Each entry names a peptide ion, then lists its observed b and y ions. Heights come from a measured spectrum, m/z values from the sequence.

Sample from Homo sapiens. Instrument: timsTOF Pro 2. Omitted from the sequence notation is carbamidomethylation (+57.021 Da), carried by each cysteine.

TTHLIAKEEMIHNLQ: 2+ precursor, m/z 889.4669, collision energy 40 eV
340.162 66 b3
374.203 83 y3
453.246 10 b4
511.262 100 y4
566.330 36 b5
624.346 55 y5
637.367 62 b6
755.387 66 y6
765.462 66 b7
894.504 8 b8
1013.472 69 y8
1154.587 64 b10
1212.604 40 y10
1267.672 8 b11
1325.688 17 y11

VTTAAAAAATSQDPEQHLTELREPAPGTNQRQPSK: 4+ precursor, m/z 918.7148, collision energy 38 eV
444.245 92 b5
515.282 47 b6
556.794 100 y10^2+
586.320 85 b7
657.357 78 b8
728.394 88 b9
829.441 62 b10
1159.559 48 b13

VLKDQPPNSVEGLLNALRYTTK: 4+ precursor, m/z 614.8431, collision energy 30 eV
248.160 10 y2
341.200 13 b6^2+
389.727 10 b7^2+
426.751 16 y7^2+
446.748 5 b8^2+
456.282 7 b4
483.772 13 y8^2+
490.264 16 b9^2+
512.271 11 y4
539.798 6 b10^2+
540.314 12 y9^2+
584.340 40 b5
596.856 13 y10^2+
604.320 11 b11^2+
625.367 46 y11^2+
632.830 14 b12^2+
668.373 8 y5
681.393 21 b6
689.888 100 y12^2+
739.422 28 y13^2+
778.446 6 b7
781.457 8 y6
782.938 10 y14^2+
838.454 5 b16^2+
839.960 12 y15^2+
852.494 7 y7
888.486 30 y16^2+
892.489 14 b8
937.013 13 y17^2+
966.537 6 y8
979.521 16 b9
1001.042 9 y18^2+
1054.579 5 b19^2+
1058.555 8 y19^2+
1078.589 8 b10
1079.621 2 y9
1192.705 5 y10
1249.726 8 y11
1378.769 13 y12

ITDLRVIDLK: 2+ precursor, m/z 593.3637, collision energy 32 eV
260.197 41 y2
375.224 23 y3
488.308 12 y4
587.376 25 y5
599.351 14 b5
698.420 34 b6
743.477 15 y6
811.504 24 b7
856.561 5 y7
926.531 100 b8
971.588 23 y8
1039.615 16 b9
1072.636 35 y9

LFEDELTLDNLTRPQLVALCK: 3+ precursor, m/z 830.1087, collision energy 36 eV
261.160 19 b2
390.202 36 b3
464.768 26 y8^2+
505.229 55 b4
542.818 50 y9^2+
593.342 33 y10^2+
634.272 43 b5
706.906 46 y12^2+
747.356 21 b6
764.419 57 y13^2+
780.899 23 b13^2+
820.961 100 y14^2+
829.425 46 b14^2+
831.476 35 y7
848.404 12 b7
871.485 87 y15^2+
928.027 84 y16^2+
928.528 57 y8
961.488 17 b8
992.548 49 y17^2+
999.531 27 b17^2+
1050.062 42 y18^2+
1091.591 44 b19^2+
1114.583 58 y19^2+
1188.117 25 y20^2+
1303.642 23 b11
1412.804 13 y12